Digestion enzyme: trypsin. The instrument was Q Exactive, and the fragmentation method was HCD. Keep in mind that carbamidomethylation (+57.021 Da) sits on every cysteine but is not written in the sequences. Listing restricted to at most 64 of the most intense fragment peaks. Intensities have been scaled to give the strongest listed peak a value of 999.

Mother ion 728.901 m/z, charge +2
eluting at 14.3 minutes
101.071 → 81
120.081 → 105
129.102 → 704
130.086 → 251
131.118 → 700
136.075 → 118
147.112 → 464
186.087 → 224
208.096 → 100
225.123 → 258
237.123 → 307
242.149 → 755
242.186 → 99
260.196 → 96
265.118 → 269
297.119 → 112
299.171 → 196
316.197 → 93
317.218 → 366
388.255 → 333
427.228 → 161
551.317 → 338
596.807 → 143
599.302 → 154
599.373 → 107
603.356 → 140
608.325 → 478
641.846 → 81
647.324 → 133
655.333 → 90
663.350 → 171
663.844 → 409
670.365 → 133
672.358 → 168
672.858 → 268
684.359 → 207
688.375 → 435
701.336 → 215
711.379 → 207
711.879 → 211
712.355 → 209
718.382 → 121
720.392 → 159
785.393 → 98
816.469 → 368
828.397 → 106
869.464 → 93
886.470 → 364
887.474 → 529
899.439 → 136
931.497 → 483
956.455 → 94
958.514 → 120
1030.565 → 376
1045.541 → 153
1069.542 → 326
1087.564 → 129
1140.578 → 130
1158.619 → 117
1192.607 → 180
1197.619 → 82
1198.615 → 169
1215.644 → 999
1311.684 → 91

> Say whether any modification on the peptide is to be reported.
No, there is none to report.

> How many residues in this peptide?
13 residues long.

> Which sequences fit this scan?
{"LQGQVDKHYAGLK": 0.99}

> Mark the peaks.
- 101.071: immonium Q
- 129.102: y1-H2O
- 130.086: y1-NH3
- 136.075: immonium Y
- 147.112: y1
- 186.087: int QG
- 225.123: b2-NH3
- 242.149: b2
- 242.186: y2-H2O
- 260.196: y2
- 299.171: b3
- 317.218: y3
- 388.255: y4
- 427.228: b4
- 551.317: y5
- 599.302: b11++
- 608.325: y11++
- 663.350: y12-H2O++
- 663.844: y12-NH3++
- 672.358: y12++
- 672.858: y12++ iso1
- 688.375: y6
- 816.469: y7
- 931.497: y8
- 1030.565: y9
- 1069.542: b9
- 1140.578: b10
- 1158.619: y10
- 1198.615: y11-NH3
- 1215.644: y11

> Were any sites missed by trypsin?
1 (after K7).

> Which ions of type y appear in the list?
y1, y2, y3, y4, y5, y6, y7, y8, y9, y10, y11 and y12.

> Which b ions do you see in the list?
b2, b3, b4, b9, b10 and b11.